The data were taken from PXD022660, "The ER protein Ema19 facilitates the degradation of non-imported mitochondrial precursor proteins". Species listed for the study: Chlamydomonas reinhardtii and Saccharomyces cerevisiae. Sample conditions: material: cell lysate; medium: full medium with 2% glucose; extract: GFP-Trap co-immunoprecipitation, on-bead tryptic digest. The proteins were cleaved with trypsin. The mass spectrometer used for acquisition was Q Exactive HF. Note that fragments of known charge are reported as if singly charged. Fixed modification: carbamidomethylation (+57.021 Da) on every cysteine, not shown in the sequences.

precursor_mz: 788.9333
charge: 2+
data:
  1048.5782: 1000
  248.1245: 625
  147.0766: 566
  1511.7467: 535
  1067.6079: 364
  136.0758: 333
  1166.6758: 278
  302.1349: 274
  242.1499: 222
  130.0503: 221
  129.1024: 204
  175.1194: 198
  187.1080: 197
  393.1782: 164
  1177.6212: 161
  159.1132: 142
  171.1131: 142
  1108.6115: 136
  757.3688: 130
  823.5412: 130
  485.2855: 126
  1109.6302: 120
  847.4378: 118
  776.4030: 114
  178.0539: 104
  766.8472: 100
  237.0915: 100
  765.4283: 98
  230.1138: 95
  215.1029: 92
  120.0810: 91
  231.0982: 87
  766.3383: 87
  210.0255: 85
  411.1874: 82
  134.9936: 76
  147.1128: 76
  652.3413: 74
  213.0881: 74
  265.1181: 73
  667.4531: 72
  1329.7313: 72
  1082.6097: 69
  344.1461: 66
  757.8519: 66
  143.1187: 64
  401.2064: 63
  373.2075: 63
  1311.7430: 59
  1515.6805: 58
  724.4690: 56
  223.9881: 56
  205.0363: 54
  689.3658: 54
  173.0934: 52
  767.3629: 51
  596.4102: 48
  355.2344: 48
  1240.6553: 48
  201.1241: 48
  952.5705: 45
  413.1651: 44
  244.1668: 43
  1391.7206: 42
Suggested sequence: KLLQLAGVEDVYTQ (99%)
PTMs: none; Precursor error: +0.8 ppm; Share of listed intensity explained: 39%; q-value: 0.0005; Taxon: Saccharomyces cerevisiae; Neutral mass: 1575.852 Da; Cleavage: one end was not made by the enzyme; Order not fixed by the main ion series: K1-L5
Labelled peaks:
147.0766	y1
248.1245	y2
411.1874	y3
596.4102	b5
667.4531	b6
724.4690	b7
823.5412	b8
952.5705	b9
1067.6079	b10
1166.6758	b11
1329.7313	b12
130.0503	y1-NH3
230.1138	y2-H2O
231.0982	y2-NH3
393.1782	y3-H2O
1311.7430	b12-H2O
242.1499	internal LAG
344.1461	internal VED
355.2344	internal LLQ
136.0758	immonium Y